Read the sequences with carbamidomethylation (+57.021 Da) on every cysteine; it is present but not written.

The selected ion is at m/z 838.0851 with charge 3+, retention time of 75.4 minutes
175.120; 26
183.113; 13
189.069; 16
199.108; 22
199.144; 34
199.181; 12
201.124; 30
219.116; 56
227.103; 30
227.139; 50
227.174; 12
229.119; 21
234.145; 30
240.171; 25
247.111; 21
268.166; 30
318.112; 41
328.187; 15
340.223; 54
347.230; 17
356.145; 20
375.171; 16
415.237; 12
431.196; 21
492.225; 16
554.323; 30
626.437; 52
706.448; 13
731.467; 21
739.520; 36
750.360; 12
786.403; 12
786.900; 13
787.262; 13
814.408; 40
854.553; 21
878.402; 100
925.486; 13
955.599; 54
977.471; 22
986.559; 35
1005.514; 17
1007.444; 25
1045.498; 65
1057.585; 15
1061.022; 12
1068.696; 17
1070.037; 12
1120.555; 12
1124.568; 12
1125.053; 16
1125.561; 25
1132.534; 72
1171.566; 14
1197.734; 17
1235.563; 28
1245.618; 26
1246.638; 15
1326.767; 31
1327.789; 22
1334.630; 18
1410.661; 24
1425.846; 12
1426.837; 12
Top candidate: M[Oxidation]VQQCCTYVEEITDLPIKLR
How sure: 99%
Modified residues: oxidation on M1; Chemical formula: C107H178N28O35S3; Monoisotopic mass: 2511.2172 Da; Intensity explained: 28%; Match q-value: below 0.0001; Source protein: 26S proteasome non-ATPase regulatory subunit 12 (PSMD12, O00232); Protein's organism: Homo sapiens; Neutral mass: 2511.233 Da
Marked peaks: 175.120 (y1), 626.437 (y5), 739.520 (y6), 854.553 (y7), 955.599 (y8), 1068.696 (y9), 1197.734 (y10), 1326.767 (y11), 1425.846 (y12), 925.486 (y15 2+), 1005.514 (y16 2+), 247.111 (b2), 375.171 (b3), 1061.022 (y17-NH3 2+), 1124.568 (y18-H2O 2+), 1125.053 (y18-NH3 2+), 183.113 (b2-CH4SO), 219.116 (a2), 1125.561 (y18-NH3 2+ 13C)

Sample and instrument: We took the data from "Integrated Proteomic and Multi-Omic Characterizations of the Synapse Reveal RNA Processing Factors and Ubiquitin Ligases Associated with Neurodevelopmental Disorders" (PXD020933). The study's record names Homo sapiens and Mus musculus. Experimental condition: strain: hiPSC-derived induced neurons; material: induced neurons; time: 3 weeks; extract: postsynaptic density fraction. enzyme=trypsin. Acquisition: HCD on Q Exactive.